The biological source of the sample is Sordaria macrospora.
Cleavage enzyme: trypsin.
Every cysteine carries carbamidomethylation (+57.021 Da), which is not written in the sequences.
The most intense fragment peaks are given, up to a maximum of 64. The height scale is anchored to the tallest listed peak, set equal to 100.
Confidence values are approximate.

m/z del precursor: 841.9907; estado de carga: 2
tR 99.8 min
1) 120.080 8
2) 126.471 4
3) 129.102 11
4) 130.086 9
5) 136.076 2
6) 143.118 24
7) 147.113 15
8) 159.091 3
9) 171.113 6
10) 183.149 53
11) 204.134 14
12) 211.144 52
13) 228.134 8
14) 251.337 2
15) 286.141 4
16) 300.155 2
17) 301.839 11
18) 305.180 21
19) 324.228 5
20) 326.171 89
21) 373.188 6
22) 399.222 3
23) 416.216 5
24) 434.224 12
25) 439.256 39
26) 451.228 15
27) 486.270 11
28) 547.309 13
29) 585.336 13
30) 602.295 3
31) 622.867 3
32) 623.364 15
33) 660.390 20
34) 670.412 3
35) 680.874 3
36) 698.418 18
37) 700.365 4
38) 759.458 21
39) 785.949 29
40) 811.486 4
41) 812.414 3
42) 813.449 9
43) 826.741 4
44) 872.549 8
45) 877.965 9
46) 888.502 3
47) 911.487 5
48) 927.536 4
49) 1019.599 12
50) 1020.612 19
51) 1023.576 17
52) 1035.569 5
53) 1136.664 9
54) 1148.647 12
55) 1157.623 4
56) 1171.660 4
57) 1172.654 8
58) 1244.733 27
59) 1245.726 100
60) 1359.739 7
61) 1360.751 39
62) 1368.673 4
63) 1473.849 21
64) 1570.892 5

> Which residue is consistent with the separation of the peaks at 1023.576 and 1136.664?
That is a gap of 113.088, so it matches leucine or isoleucine (L/I) (residue mass 113.084).

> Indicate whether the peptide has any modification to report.
The answer is no.

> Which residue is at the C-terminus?
Lysine, i.e. K.

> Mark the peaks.
mz,ion
120.080,immonium F
129.102,y1-18
130.086,y1-17
147.113,y1
183.149,a2
204.134,y2
211.144,b2
305.180,y3
324.228,b3
326.171,internal PID
373.188,internal PQF
416.216,y4-18
434.224,y4
439.256,b4
486.270,internal PQFL
547.309,y5
585.336,internal PQFLV
622.867,y11^2
660.390,y6
698.418,internal PQFLVL
759.458,y7
872.549,y8
1019.599,y9
1023.576,b9
1136.664,b10
1244.733,y11
1359.739,y12

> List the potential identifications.
IPIDPQFLVLIETGK (prob. 99%)

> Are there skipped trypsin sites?
No, none.